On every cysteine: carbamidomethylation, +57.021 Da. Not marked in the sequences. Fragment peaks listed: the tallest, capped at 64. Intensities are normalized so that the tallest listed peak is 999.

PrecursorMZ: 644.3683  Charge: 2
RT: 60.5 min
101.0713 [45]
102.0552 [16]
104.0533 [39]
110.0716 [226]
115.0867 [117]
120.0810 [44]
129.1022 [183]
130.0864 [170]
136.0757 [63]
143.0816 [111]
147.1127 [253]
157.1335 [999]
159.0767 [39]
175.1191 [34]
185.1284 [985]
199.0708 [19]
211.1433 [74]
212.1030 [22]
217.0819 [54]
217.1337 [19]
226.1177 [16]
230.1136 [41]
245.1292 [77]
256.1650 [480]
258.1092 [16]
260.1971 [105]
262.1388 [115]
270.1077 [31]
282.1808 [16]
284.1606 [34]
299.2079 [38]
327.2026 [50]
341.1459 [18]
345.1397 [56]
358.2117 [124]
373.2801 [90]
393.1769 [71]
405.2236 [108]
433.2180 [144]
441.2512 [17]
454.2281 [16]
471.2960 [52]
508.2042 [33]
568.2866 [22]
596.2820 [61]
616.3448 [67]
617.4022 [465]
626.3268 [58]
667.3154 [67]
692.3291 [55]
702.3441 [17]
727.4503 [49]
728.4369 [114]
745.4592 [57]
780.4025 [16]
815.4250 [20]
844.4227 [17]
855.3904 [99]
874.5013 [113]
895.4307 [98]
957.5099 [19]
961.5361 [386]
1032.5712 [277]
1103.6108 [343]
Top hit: ALAASEQPFLLK 99%
PTMs: none
Calculated monoisotopic mass: 1286.7234 Da
Mass error: -1.1 ppm
Share of listed intensity explained: 78%
Backbone bonds with an ion: 9 of 11
Fragment assignments: {"147.1127": "y1", "260.1971": "y2", "373.2801": "y3", "617.4022": "y5", "745.4592": "y6", "874.5013": "y7", "961.5361": "y8", "1032.5712": "y9", "1103.6108": "y10", "185.1284": "b2", "256.1650": "b3", "327.2026": "b4", "129.1022": "y1-H2O", "130.0864": "y1-NH3", "728.4369": "y6-NH3", "157.1335": "a2", "299.2079": "a4", "115.0867": "AA-CO internal", "143.0816": "AA internal", "159.0767": "AS internal", "199.0708": "SE-H2O internal", "212.1030": "AAS-H2O internal", "217.0819": "SE internal", "217.1337": "PF-CO internal", "226.1177": "QP internal", "230.1136": "AAS internal", "245.1292": "PF internal", "258.1092": "EQ internal", "345.1397": "SEQ internal", "358.2117": "PFL internal", "471.2960": "PFLL internal", "101.0713": "immonium Q", "102.0552": "immonium E", "120.0810": "immonium F"}

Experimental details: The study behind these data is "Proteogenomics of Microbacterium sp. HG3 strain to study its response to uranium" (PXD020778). Species of origin: Microbacterium sp. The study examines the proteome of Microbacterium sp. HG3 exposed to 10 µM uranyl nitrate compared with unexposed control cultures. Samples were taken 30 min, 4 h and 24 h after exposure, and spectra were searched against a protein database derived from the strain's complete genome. Sample details: strain: HG3. Proteolysis: trypsin. Note that the instrument was Q Exactive HF.